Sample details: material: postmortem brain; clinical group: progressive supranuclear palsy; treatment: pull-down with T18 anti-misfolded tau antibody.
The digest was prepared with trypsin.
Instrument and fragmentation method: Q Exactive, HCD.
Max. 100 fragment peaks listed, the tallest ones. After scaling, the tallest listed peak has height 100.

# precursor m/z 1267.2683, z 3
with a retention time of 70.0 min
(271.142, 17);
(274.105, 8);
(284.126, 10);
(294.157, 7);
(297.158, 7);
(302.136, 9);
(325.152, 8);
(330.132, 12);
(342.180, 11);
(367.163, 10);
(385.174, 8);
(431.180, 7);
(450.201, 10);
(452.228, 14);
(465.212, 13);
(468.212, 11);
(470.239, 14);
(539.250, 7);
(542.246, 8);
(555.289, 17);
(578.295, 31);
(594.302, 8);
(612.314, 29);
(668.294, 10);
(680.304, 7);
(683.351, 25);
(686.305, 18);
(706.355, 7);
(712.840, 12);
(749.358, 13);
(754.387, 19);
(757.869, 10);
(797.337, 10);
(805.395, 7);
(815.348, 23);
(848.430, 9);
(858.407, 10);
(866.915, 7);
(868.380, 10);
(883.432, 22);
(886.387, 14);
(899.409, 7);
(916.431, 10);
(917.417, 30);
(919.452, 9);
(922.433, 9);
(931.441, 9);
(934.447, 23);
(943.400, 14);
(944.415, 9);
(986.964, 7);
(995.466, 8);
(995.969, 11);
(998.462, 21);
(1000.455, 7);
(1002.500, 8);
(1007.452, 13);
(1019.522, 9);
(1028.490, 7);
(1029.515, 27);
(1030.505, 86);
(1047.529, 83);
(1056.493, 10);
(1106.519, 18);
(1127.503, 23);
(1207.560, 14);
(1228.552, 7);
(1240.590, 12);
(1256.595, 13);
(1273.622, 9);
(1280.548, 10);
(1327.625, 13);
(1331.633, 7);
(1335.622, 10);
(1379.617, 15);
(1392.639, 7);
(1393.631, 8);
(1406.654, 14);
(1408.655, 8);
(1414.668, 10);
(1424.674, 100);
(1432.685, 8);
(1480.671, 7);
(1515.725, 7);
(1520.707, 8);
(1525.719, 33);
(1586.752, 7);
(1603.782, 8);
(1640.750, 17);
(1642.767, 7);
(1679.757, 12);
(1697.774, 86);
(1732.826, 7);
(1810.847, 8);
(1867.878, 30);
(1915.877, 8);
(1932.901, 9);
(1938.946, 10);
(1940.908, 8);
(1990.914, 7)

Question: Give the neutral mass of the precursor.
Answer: Mass (neutral) 3798.783 Da, computed as (m/z − 1.00728) × 3.

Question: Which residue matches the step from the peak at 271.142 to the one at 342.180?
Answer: The residue matching the gap of 71.038 is alanine (A), residue mass 71.037.

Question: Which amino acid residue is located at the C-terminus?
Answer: Residue: alanine (A).

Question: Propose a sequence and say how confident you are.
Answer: {"QAAAQPHTEIPEGTTAEEAGIGDTPSLEDEAAGHVTQA": "very high, 99%"}

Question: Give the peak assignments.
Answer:
mz,ion
271.14,b3
274.11,internal GDT
284.13,internal PEG
294.16,internal GHV
297.16,internal AQP
302.14,y3-NH3
325.15,b4-NH3
330.13,internal AEE
342.18,b4
385.17,internal PEGT
431.18,internal TAEE
452.23,b5-H2O
465.21,internal PHTE
470.24,b5
542.25,internal PSLED
555.29,y5
578.30,internal PHTEI
594.30,y6-H2O
612.31,y6
683.35,y7
712.84,y14 2+
754.39,y8
757.87,b15-H2O 2+
805.40,b8
858.41,b17-NH3 2+
866.92,b17 2+
883.43,y9
916.43,b9-H2O
917.42,b9-NH3
922.43,b18-H2O 2+
931.44,b18 2+
934.45,b9
995.47,b20 2+
995.97,b20 2+ 13C
998.46,y10
1029.52,b10-H2O
1030.51,b10-NH3
1047.53,b10
1127.50,y11
1240.59,y12
1256.60,b12-NH3
1273.62,b12
1327.63,y13
1406.65,y14-H2O
1414.67,b14-NH3
1424.67,y14
1515.73,b15-NH3
1525.72,y15
1586.75,b16-NH3
1603.78,b16
1640.75,y16
1679.76,y17-H2O
1697.77,y17
1732.83,b17
1810.85,y18
1867.88,y19
1915.88,b19-NH3
1932.90,b19

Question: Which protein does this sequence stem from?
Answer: Isoform Tau-C of Microtubule-associated protein tau (MAPT, P10636-5), residues 88 to 125.

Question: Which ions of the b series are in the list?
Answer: b3, b4, b5, b8, b9, b10, b12, b16, b17, b18, b19 and b20.

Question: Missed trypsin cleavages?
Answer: Missed sites: 0.

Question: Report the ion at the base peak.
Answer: m/z 1424.674 represents y14, namely the last 14 residues (PSLEDEAAGHVTQA), charge 1+.